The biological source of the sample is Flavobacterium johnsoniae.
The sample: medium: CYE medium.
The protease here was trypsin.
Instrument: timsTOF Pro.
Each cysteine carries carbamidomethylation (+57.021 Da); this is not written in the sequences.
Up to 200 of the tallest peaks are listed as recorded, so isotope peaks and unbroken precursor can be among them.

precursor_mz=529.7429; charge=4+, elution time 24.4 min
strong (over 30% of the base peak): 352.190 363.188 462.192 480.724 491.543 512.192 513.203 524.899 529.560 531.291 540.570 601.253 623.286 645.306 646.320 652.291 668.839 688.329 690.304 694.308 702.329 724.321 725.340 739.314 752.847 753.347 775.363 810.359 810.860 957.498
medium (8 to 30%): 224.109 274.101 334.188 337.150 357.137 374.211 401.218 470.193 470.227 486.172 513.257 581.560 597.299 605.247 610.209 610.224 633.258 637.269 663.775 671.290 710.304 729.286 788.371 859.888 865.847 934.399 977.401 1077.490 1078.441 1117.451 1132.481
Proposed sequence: SYFVDGTTIHDHGDAHSEK
ID confidence: 0.90
Formula: C91H130N26O33
Error: +6.2 ppm
Bond coverage: 6 of 18
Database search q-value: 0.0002
Protein match: Uncharacterized protein (SAMN05444388_101168, A0A1M5FYG5)
Protein's organism: Flavobacterium johnsoniae
Residues whose order the peaks leave open: S1-F3, G6-T8, H10-H16, S17-K19
Fragment assignments:
y11++: 623.286
y15++: 810.359
y3: 363.188
y15++ iso1: 810.860
y15+++: 540.570
y14++: 752.847
y14++ iso1: 753.347
y16++: 859.888
y10: 1132.481
y9-H2O: 977.401